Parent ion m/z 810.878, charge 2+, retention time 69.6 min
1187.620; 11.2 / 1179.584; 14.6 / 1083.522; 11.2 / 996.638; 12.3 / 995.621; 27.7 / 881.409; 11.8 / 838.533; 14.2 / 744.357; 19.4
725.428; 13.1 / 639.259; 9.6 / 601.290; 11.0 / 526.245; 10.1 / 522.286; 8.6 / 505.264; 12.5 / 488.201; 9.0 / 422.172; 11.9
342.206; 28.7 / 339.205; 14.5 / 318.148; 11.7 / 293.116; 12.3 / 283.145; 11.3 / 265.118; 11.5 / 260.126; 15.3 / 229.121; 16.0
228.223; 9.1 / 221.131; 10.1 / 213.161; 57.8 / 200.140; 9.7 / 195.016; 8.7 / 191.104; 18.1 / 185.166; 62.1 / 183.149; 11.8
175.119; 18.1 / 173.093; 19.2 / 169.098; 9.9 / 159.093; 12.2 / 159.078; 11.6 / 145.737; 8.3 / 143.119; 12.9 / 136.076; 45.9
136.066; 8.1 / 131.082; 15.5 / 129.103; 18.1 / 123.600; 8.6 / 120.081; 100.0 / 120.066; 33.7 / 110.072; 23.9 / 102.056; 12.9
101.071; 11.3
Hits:
  IVEYFGDGVDTFSAT (prob. 0.99)
Modifications: none; Elemental formula: C74H105N15O26; Source protein: Aconitate hydratase, mitochondrial (ACO1, P19414); Protein positions: 260-274; Precursor neutral mass: 1619.741 Da; Cleavage: one end was not made by the enzyme; Order not shown by the fragments: I1-V2, F5-G8, V9-S13
Peak identities: 120.066 = y1+ | 191.104 = y2+ | 213.161 = b2+ | 342.206 = b3+ | 505.264 = b4+ | 881.409 = b8+ | 102.056 = y1-H2O+ | 173.093 = y2-H2O+ | 260.126 = y3-H2O+ | 185.166 = a2+ | 131.082 = int. SA-CO | 159.078 = int. SA | 229.121 = int. VE | 265.118 = int. EY-CO | 293.116 = int. EY | 120.081 = F immonium | 136.076 = Y immonium

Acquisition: The sample is from Saccharomyces cerevisiae. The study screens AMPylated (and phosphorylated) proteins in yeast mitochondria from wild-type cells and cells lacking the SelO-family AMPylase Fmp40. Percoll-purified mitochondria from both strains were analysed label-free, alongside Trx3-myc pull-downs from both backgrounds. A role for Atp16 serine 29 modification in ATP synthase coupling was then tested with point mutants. Conditions of this sample: material: mitochondria; genotype: wild type; method: Orbitrap Exploris 480, DDA positive mode. The proteins underwent trypsin digestion. Fragmentation method: HCD.